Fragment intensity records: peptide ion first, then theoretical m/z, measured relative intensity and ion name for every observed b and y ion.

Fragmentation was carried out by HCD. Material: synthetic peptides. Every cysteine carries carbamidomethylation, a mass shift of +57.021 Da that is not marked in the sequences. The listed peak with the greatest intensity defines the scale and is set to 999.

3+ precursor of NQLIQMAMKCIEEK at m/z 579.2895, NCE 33
147.11 274 y1
243.11 753 b2
276.16 352 y2
356.19 213 b3
403.71 67 y6²⁺
405.20 94 y3
469.23 51 y7²⁺
504.75 124 y8²⁺
518.28 66 y4
570.27 347 y9²⁺
634.30 513 y10²⁺
678.31 308 y5
690.84 999 y11²⁺
747.38 601 y12²⁺
795.38 19 b13²⁺
806.41 232 y6
811.41 31 y13²⁺
937.45 210 y7
1008.49 286 y8
1139.53 341 y9
1218.58 27 b10
1267.58 101 y10

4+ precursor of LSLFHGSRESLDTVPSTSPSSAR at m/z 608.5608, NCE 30
175.12 93 y1
201.12 114 b2
259.14 427 y5²⁺
302.66 98 y6²⁺
314.21 18 b3
333.19 50 y3
420.22 133 y4
445.22 645 y9²⁺
448.23 39 b12³⁺
481.91 60 b13³⁺
517.27 878 y5
557.79 29 b10²⁺
598.33 52 b5
604.30 394 y6
609.98 125 b17³⁺
614.33 37 b11²⁺
659.34 42 y13²⁺
671.34 38 b19³⁺
671.84 368 b12²⁺
700.35 153 b20³⁺
705.35 253 y7
722.36 999 b13²⁺
771.90 440 b14²⁺
773.38 131 y22³⁺
792.38 249 y8
863.94 79 b16²⁺
889.44 298 y9
1542.79 49 b14

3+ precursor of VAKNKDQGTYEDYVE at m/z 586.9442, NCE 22
148.06 908 y1
171.11 27 b2
247.13 252 y2
299.21 10 b3
410.19 8 y3
413.25 10 b4
471.75 3 b9²⁺
525.22 2 y4
541.35 7 b5
553.29 12 b10²⁺
617.81 39 b11²⁺
656.37 8 b6
675.32 473 b12²⁺
756.85 999 b13²⁺
794.86 2 y13²⁺
806.39 575 b14²⁺
841.45 3 b8
942.50 7 b9
1105.56 4 b10
1234.61 3 b11
1349.63 3 b12
1512.70 1 b13

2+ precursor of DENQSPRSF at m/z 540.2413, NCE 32
166.09 61 y1
245.08 383 b2
253.12 52 y2
253.64 23 y4²⁺
359.12 121 b3
409.22 72 y3
487.18 63 b4
506.27 934 y4
574.21 51 b5
593.30 999 y5
721.36 415 y6
827.36 27 b7
835.41 523 y7

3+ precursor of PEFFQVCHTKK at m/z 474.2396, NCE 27
147.11 209 y1
227.10 519 b2
257.16 43 y4²⁺
275.21 64 y2
337.18 72 y5²⁺
374.17 191 b3
376.26 128 y3
386.71 49 y6²⁺
450.74 79 y7²⁺
513.31 209 y4
521.24 132 b4
523.23 29 b8²⁺
524.27 335 y8²⁺
573.76 44 b9²⁺
597.81 999 y9²⁺
637.80 125 b10²⁺
649.30 211 b5
662.33 729 y10²⁺
673.35 390 y5
748.37 75 b6
772.41 247 y6
900.47 137 y7
908.40 21 b7
1047.54 63 y8

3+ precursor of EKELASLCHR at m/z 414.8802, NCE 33
156.59 33 y2²⁺
175.12 339 y1
236.61 123 y3²⁺
258.14 50 b2
293.15 90 y4²⁺
312.18 336 y2
336.67 199 y5²⁺
372.18 165 y6²⁺
428.73 84 y7²⁺
472.21 999 y3
493.25 51 y8²⁺
557.30 35 y9²⁺
585.29 350 y4
658.34 31 b6
672.32 423 y5
743.36 299 y6

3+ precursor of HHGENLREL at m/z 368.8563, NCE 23
132.10 157 y1
138.07 159 b2²⁺
166.58 89 b3²⁺
231.10 660 b4²⁺
261.14 17 y2
265.67 51 y4²⁺
275.13 585 b2
288.12 369 b5²⁺
322.69 46 y5²⁺
332.15 183 b3
344.66 40 b6²⁺
417.25 999 y3
422.71 125 b7²⁺
461.19 405 b4
484.25 27 y8²⁺
487.23 448 b8²⁺
530.33 674 y4
575.23 466 b5
644.37 643 y5
688.32 11 b6
773.42 21 y6
830.44 13 y7

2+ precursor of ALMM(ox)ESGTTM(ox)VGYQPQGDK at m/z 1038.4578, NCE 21
147.11 22 y1
319.16 108 y3
463.20 58 b4
544.27 999 y5
592.25 88 b5
672.33 237 y6
679.28 66 b6
736.30 24 b7
835.39 68 y7
837.35 80 b8
880.88 84 y16²⁺
892.42 417 y8
938.40 30 b9
946.40 149 y17²⁺
991.48 131 y9
1085.43 81 b10
1138.52 103 y10
1184.50 191 b11
1239.57 125 y11
1340.62 60 y12
1397.64 114 y13
1404.58 100 b13
1484.67 93 y14
1532.64 278 b14
1613.71 48 y15